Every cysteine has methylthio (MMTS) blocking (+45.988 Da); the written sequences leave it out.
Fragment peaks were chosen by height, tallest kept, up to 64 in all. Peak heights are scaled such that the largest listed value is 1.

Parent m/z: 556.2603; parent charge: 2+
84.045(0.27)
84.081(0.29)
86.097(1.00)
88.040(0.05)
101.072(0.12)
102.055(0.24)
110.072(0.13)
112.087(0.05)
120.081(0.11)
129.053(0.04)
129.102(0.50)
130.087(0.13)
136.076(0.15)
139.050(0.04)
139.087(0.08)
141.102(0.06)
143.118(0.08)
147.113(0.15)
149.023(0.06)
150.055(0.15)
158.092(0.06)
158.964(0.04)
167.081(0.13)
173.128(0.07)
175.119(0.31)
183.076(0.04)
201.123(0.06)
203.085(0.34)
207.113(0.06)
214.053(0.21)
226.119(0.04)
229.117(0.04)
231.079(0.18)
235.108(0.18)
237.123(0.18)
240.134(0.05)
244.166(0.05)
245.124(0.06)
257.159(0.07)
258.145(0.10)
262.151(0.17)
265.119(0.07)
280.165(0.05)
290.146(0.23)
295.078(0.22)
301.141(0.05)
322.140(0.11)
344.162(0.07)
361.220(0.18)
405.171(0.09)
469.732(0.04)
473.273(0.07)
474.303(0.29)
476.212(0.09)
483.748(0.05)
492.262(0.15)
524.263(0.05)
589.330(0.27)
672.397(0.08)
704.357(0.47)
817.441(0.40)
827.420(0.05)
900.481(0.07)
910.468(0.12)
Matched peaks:
86.097	imm L/I
88.040	imm D
112.087	imm R-NH3
158.092	y1-NH3
175.119	y1
231.079	b2-CH4SO
245.124	y2-NH3
262.151	y2
295.078	b2
344.162	b3-CH4SO
361.220	y3
474.303	y4
524.263	prec-CH4SO²⁺
589.330	y5
704.357	y6
817.441	y7
900.481	y8-CH4SO
Putative IDs:
1) M[+15.9949]M[+15.9949]LDDIVSR	secure
Mods: oxidation on M1 and oxidation on M2
Molecular formula: C44H78N12O17S2
Calculated monoisotopic mass: 1110.5049 Da
Share of listed intensity explained: 41%
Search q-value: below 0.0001
From protein: Far upstream element-binding protein 2 (KHSRP, Q92945)
Organism: Homo sapiens
Measured neutral mass: 1110.506 Da
Order not shown by the fragments: none

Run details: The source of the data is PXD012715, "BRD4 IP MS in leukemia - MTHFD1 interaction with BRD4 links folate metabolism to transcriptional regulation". Biological source: Homo sapiens. Recorded for this sample: material: nuclear extract of leukemia cells; extract: BRD4 immunopurification, on-bead digest. Cleavage enzyme: trypsin. Recorded with HCD fragmentation (instrument: Q Exactive).